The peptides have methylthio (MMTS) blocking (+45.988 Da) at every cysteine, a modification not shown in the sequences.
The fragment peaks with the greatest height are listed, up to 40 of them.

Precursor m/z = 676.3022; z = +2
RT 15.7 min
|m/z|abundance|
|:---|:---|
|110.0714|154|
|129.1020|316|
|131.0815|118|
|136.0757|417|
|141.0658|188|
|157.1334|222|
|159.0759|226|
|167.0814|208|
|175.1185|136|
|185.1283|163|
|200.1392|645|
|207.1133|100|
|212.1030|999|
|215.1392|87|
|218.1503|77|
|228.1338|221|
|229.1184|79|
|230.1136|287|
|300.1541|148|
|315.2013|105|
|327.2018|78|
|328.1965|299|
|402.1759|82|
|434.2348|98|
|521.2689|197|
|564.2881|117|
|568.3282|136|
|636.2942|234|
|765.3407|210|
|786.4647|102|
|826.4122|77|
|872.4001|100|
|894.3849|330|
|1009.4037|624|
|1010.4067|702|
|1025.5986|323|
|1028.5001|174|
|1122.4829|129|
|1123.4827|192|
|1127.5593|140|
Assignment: ASALDEEDSSATR
Probability: 99%
Modifications: none
Mass error: -0.1 ppm
Intensity explained: 55%
Bonds covered: 9 of 12
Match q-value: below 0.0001
Organism: Diaphorina citri
Observed mass: 1350.590 Da
Stretches of unproven order: A1-S2, S10-T12
Identified fragments: 175.1185 [y1] | 434.2348 [y4] | 521.2689 [y5] | 636.2942 [y6] | 765.3407 [y7] | 894.3849 [y8] | 1009.4037 [y9] | 1122.4829 [y10] | 159.0759 [b2] | 230.1136 [b3] | 141.0658 [b2-H2O] | 212.1030 [b3-H2O] | 131.0815 [a2] | 157.1334 [int(AL-CO)] | 185.1283 [int(AL)] | 229.1184 [int(LD)] | 300.1541 [int(ALD)] | 1010.4067 [y9 isotope]

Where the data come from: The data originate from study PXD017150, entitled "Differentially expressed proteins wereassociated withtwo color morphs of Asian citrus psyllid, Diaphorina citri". Biological source: Diaphorina citri. The proteins underwent trypsin digestion. MS used: Q Exactive.